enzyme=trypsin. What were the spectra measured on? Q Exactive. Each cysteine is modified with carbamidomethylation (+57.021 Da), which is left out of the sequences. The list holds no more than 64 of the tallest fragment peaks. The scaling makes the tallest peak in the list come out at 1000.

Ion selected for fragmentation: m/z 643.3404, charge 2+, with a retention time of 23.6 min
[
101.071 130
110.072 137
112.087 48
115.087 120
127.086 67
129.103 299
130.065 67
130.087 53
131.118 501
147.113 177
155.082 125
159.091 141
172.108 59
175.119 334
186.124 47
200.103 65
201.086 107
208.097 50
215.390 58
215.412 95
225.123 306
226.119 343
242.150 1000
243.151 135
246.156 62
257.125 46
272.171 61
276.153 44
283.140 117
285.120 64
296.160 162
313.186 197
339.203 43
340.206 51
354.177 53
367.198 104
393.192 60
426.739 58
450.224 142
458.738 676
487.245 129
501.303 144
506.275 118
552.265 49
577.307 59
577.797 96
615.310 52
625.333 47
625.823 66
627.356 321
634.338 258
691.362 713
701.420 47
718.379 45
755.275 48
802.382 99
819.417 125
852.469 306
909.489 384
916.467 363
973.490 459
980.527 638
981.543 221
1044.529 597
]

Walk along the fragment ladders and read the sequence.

The precursor at m/z 643.3404 with charge 2+ has a neutral mass of 1284.666 Da.

y-ion ladder, read starting at the C-terminus, from H2O plus a proton (19.018):
y1 175.119: +156.101 = R
y2 246.156: +71.037 = A
y3 393.192: +147.036 = M(+15.99)
y4 506.275: +113.083 = L/I
y5 577.307: +71.032 = A
y6 634.338: +57.031 = G
y7 691.362: +57.024 = G
y8 819.417: +128.055 = Q
y9 916.467: +97.050 = P
y10 973.490: +57.023 = G
y11 1044.529: +71.039 = A
Remaining mass between the last y ion and MH+: 241.14 = a gap, perhaps L/I + Q

Reading the b ions from the N-terminus, with a proton (1.007) as the start:
b2 242.150: +241.143 = a gap, perhaps L/I + Q
b3 313.186: +71.036 = A

Together the steps give [241.143]AGPQGGALM[Oxidation]AR, with each open stretch written as its mass. Each L may be isoleucine.

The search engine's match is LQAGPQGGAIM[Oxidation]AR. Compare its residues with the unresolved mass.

LQ weighs 241.143, for the gap of 241.143.
Calculated mass 1284.661 Da; observed 1284.666 Da.

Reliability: 99%
Ions assigned: y1 = 175.12 | y2 = 246.16 | y3 = 393.19 | y4 = 506.28 | y5 = 577.31 | y6 = 634.34 | y7 = 691.36 | y8 = 819.42 | y9 = 916.47 | y9²⁺ = 458.74 | y10 = 973.49 | y10²⁺ = 487.25 | y11 = 1044.53 | b2 = 242.15 | b3 = 313.19 | y7-CH4SO = 627.36 | y8-NH3 = 802.38 | y9-CH4SO = 852.47 | y9-CH4SO²⁺ = 426.74 | y9-NH3²⁺ = 450.22 | y10-CH4SO = 909.49 | y11-CH4SO = 980.53 | b2-NH3 = 225.12 | b3-NH3 = 296.16 | internal GP-CO = 127.09 | internal GP = 155.08 | internal QA-CO = 172.11 | internal QA = 200.10 | internal PQ = 226.12 | internal QAG = 257.13 | internal GPQ = 283.14 | internal QAGP = 354.18 | immonium Q = 101.07 | immonium R-NH3 = 112.09